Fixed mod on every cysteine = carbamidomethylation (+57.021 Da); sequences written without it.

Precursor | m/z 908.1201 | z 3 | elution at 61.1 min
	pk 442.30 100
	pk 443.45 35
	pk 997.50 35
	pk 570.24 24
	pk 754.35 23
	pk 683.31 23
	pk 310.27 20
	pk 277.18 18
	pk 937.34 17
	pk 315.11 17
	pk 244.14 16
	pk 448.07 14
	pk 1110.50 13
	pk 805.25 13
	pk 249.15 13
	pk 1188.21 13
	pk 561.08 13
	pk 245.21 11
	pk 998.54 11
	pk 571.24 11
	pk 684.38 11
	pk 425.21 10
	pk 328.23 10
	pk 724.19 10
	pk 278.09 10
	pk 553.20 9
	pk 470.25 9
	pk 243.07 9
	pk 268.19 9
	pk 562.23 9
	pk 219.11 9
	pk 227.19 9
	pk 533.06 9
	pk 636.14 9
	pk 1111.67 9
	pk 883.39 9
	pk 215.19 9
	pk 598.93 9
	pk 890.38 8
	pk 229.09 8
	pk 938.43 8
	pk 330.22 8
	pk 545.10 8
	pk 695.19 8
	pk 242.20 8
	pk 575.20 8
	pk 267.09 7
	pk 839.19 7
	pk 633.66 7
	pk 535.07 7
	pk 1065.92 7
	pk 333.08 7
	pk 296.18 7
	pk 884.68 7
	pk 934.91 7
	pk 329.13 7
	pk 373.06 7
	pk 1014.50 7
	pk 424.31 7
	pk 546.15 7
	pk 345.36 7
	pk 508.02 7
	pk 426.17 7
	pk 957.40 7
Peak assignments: y5 at 570.24, y6 at 683.31, y7 at 754.35, y8 at 883.39, y9 at 997.50, y10 at 1110.50, b2 at 219.11, b3 at 333.08, b4 at 448.07, b5 at 561.08, b6 at 724.19, b8 at 937.34, y4-NH3 at 425.21, y5-NH3 at 553.20, b3-H2O at 315.11, y4 or y8(2+) at 442.30, y5 iso1 at 571.24, y6 iso1 at 684.38, b8 iso1 at 938.43, y9 iso1 at 998.54, y10 iso1 at 1111.67
Putative peptide: M[Oxidation]ANDIYNVGSTTSELINEALQPGLR (confident, 99%)
Chemical formula: C115H188N32O42S | Calculated monoisotopic mass: 2721.3280 Da | Share of listed intensity explained: 48% | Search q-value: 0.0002 | Organism: Bacillus subtilis | Measured neutral mass: 2721.338 Da

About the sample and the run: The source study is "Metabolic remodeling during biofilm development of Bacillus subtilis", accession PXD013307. Biological source: Bacillus subtilis subsp. subtilis NCIB 3610 = ATCC 6051 = DSM 10. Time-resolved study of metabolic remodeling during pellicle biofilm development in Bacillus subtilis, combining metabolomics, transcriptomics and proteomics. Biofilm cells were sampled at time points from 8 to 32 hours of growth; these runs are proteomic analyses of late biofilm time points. Sample details: strain: NCIB 3610; material: pellicle biofilm cells; time: 32 h. The proteins had been digested by trypsin. The peptide ions were fragmented by HCD. Fragment m/z values are accurate only to about 0.5.